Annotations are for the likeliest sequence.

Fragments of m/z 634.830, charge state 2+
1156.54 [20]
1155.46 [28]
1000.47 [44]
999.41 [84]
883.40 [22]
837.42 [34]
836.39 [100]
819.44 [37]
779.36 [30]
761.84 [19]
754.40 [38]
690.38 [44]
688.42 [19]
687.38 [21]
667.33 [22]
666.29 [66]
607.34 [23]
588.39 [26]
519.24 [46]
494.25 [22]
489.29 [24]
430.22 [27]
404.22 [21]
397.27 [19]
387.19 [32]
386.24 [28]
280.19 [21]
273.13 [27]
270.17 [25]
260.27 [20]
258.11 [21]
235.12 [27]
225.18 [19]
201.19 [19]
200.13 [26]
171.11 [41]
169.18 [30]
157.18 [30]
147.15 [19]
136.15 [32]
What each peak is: 147.15 is y1 +K, 404.22 is y3 +QE, 519.24 is y4 +D, 666.29 is y5 +F, 779.36 is y6 +I, 836.39 is y7 +G, 999.41 is y8 +Y, 1155.46 is y10 +GV, 171.11 is b2 +IG, 270.17 is b3 +V, 258.11 is y2-H2O, 386.24 is y3-H2O, 387.19 is y3-NH3, 136.15 is immonium Y, 667.33 is y5 isotope, 837.42 is y7 isotope, 1000.47 is y8 isotope, 1156.54 is y10 isotope
Putative peptide: IGVYGIFDQEK [very strong]
Mods: none
Formula: C59H89N13O18
Intensity explained: 55%
Cleavages seen: 9 of 10
Taxon: Trichodesmium erythraeum
Neutral mass: 1267.645 Da
Order not shown by the fragments: Q9-E10

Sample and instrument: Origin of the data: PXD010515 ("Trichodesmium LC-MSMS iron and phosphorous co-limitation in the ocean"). Sample from Trichodesmium erythraeum IMS101. Sample conditions: strain: IMS101. For digestion, trypsin was used. Instrument: Orbitrap Fusion. Fragment tolerance: 0.5 m/z.